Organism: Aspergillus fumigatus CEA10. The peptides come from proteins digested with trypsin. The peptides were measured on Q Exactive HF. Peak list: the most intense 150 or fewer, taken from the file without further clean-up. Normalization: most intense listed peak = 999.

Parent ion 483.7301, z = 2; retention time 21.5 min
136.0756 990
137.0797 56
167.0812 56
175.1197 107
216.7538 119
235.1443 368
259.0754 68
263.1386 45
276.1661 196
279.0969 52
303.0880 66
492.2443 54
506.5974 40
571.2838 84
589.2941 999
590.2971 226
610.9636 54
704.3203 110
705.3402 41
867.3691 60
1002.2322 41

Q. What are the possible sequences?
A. VYDPSETR
Match confidence: confident

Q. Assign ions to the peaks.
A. 175.1197 is y1 | 276.1661 is y2 | 492.2443 is y4 | 589.2941 is y5 | 704.3203 is y6 | 263.1386 is b2 | 571.2838 is y5-H2O | 235.1443 is a2 | 279.0969 is internal YD | 136.0756 is Imm-Y | 137.0797 is Imm-Y isotope | 590.2971 is y5 isotope

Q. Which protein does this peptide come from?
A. Ser/Thr protein phosphatase family protein (KXV57_004312, A0A8H4MUL5), residues 243 to 250.